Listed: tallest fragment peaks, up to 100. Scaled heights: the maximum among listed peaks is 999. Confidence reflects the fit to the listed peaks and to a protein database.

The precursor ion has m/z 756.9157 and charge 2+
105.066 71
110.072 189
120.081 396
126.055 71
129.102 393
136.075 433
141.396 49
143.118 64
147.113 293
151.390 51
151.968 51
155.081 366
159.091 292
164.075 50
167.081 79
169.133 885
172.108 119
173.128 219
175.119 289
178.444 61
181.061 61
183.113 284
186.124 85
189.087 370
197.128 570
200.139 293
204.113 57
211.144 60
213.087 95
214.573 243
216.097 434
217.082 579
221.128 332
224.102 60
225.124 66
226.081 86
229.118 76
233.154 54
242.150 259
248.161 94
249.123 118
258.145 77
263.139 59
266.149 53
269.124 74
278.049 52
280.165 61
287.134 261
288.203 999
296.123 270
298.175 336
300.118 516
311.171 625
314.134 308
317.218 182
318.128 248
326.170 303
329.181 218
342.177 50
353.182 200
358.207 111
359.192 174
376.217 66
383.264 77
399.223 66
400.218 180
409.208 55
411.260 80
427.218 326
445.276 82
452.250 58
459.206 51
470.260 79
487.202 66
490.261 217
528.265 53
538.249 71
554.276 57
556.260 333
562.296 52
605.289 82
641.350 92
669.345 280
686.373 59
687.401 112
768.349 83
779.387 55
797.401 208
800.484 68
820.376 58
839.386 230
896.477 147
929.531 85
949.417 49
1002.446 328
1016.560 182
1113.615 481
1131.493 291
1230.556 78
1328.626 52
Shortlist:
1. LSQAPSELELQVAK	very strong
Chemical formula: C66H113N17O23; Calculated mass: 1511.8195 Da; Mass error: -1.8 ppm; Bond coverage: 9 of 13; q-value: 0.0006; Protein: Small ribosomal subunit protein eS7B (RPS7B, P48164); Taxon: Saccharomyces cerevisiae; Observed mass: 1511.817 Da; Termini: one end was not made by the enzyme; Order not fixed by the main ion series: L1-Q3, E9-L10, V12-A13
Marked peaks:
  147.113 y1
  317.218 y3
  445.276 y4
  687.401 y6
  800.484 y7
  929.531 y8
  1016.560 y9
  1113.615 y10
  329.181 b3
  400.218 b4
  129.102 y1-18
  200.139 y2-18
  183.113 b2-18
  311.171 b3-18
  173.128 a2

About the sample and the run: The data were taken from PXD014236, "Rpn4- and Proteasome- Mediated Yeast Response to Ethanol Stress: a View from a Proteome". Organism: Saccharomyces cerevisiae. Experimental condition: medium: YPD. Enzymatic digestion was performed using trypsin. The instrument used was Q Exactive HF.